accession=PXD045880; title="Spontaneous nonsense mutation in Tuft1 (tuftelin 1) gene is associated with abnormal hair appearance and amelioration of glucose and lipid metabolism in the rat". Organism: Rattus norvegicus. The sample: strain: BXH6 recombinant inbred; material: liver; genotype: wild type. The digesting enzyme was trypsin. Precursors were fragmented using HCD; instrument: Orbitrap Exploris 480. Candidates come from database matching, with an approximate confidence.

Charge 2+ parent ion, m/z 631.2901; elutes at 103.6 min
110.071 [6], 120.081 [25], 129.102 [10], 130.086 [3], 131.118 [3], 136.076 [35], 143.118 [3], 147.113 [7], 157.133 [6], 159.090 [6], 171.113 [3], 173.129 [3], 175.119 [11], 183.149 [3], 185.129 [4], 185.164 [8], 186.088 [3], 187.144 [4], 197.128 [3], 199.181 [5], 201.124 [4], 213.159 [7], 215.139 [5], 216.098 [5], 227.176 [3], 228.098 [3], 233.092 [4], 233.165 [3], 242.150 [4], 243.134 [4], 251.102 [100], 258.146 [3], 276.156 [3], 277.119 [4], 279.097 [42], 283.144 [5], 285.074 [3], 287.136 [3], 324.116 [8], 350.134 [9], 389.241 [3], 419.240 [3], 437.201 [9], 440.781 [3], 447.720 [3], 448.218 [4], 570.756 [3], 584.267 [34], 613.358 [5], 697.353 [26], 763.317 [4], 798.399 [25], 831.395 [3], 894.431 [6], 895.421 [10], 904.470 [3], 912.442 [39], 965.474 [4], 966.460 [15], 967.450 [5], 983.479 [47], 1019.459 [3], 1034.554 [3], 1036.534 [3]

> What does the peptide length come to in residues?
It has 10 residues.

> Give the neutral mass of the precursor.
Evaluating 2 × (m/z − 1.00728) gives 1260.566 Da.

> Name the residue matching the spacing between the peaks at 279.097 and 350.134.
The step is 71.037; alanine (A) has residue mass 71.037 and matches it.

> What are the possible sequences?
DYANTLFIC(+45.99)R
How sure: 99%

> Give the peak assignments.
175.119 -> y(1)+ | 324.116 -> y(2)+ | 437.201 -> y(3)+ | 584.267 -> y(4)+ | 697.353 -> y(5)+ | 798.399 -> y(6)+ | 912.442 -> y(7)+ | 983.479 -> y(8)+ | 279.097 -> b(2)+ | 350.134 -> b(3)+ | 894.431 -> y(7)-H2O+ | 895.421 -> y(7)-NH3+ | 447.720 -> y(7)-H2O++ | 965.474 -> y(8)-H2O+ | 966.460 -> y(8)-NH3+ | 251.102 -> a(2)+ | 186.088 -> int AN | 187.144 -> int TL-CO | 197.128 -> int TL-H2O | 215.139 -> int TL | 216.098 -> int NT | 287.136 -> int ANT | 120.081 -> imm F | 136.076 -> imm Y

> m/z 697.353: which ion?
m/z 697.353 corresponds to y(5)+, i.e. the last 5 residues (LFICR), charge 1+.